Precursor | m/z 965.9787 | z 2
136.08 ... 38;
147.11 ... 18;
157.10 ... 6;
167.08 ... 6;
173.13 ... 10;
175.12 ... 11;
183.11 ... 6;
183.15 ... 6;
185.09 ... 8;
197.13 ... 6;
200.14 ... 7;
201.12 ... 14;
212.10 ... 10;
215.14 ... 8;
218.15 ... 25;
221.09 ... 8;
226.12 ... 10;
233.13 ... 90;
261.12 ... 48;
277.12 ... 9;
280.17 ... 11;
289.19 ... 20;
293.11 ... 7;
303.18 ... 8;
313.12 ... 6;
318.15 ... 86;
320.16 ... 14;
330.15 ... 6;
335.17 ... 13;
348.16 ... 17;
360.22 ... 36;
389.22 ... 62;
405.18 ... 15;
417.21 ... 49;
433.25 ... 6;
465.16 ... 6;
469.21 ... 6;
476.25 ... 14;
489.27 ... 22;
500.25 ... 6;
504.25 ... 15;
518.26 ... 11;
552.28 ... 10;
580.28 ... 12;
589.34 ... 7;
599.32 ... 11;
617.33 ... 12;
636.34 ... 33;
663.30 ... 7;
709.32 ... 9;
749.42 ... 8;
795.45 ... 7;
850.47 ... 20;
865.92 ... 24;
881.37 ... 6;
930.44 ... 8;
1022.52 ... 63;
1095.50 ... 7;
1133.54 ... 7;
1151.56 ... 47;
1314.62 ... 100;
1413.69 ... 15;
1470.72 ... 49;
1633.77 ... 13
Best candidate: LSPYGVYEGDTIFEAAAK [99%]
Modifications: none
Elemental formula: C89H131N19O29
Calculated mass: 1929.9360 Da
Intensity explained: 83%
Bonds covered: 15 of 17
Peak assignments: y1 (147.11); y2 (218.15); y3 (289.19); y4 (360.22); y5 (489.27); y6 (636.34); y7 (749.42); y8 (850.47); y10 (1022.52); y11 (1151.56); y12 (1314.62); y13 (1413.69); y14 (1470.72); y15 (1633.77); y16(2+) (865.92); b2 (201.12); b5 (518.26); b6 (617.33); y2-H2O (200.14); y11-H2O (1133.54); b2-H2O (183.11); b3-H2O (280.17); b5-H2O (500.25); b6-H2O (599.32); a2 (173.13); a6 (589.34); internal GV (157.10); internal SP-H2O (167.08); internal SP (185.09); internal TI-H2O (197.13); internal TI (215.14); internal YG (221.09); internal PY-CO (233.13); internal PY (261.12); internal FE (277.12); internal YE (293.11); internal PYG (318.15); internal YGV (320.16); internal SPY-H2O (330.15); internal SPY (348.16); internal SPYG (405.18); internal PYGV (417.21); internal YEGD (465.16); internal PYGVY (580.28); internal PYGVYE (709.32); Y immonium (136.08)

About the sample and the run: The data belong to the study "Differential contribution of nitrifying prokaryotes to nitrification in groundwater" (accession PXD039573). Experimental condition: material: groundwater filter biomass (0.2 µm); setting: karstic carbonate rock aquifer groundwater; extract: phenol-chloroform protein extract, in-gel tryptic digest. Proteins were cut into peptides with trypsin. Instrument = Q Exactive HF; fragmentation = HCD.